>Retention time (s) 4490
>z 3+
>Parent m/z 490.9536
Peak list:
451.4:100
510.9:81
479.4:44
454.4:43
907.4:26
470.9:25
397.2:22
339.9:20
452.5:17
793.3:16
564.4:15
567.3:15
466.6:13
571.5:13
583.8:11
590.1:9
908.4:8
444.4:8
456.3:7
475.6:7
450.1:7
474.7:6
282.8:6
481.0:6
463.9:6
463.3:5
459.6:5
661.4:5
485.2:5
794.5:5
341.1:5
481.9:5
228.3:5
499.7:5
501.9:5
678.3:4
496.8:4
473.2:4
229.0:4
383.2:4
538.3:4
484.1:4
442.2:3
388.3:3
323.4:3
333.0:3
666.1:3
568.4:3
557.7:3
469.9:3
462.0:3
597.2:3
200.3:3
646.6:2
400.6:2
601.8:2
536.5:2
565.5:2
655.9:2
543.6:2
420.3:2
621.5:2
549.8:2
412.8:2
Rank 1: [+304.2071]-FDPENIK[+304.2071]
Posterior probability: 99%
Theoretical neutral mass: 1469.8375 Da
Share of listed intensity explained: 57%
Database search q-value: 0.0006
Order taken from the database: F1-D2, P3-E4
Assignments:
* 339.9 = y3^2
* 397.2 = b4^2
* 451.4 = y1
* 452.5 = y1 M+1
* 454.4 = b5^2
* 510.9 = b6^2
* 564.4 = y2
* 565.5 = y2 M+1
* 567.3 = b2
* 568.4 = b2 M+1
* 661.4 = y3-NH3
* 678.3 = y3
* 793.3 = b4
* 794.5 = b4 M+1
* 907.4 = b5
* 908.4 = b5 M+1

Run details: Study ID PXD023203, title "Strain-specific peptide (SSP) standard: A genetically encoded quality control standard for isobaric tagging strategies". Organism of origin: Mus musculus. Experimental condition: material: liver; mixed channels: liver from 8 mouse strains (129S1/SvImJ, A/J, C57BL/6J, CAST/EiJ, NOD/ShiLtJ, NZO/HlLtJ, PWK/PhJ, WSB/EiJ). Digested with trypsin. Instrument: Orbitrap Eclipse (fragmentation by CID). Low-resolution MS/MS; allow 0.5 m/z on fragment masses.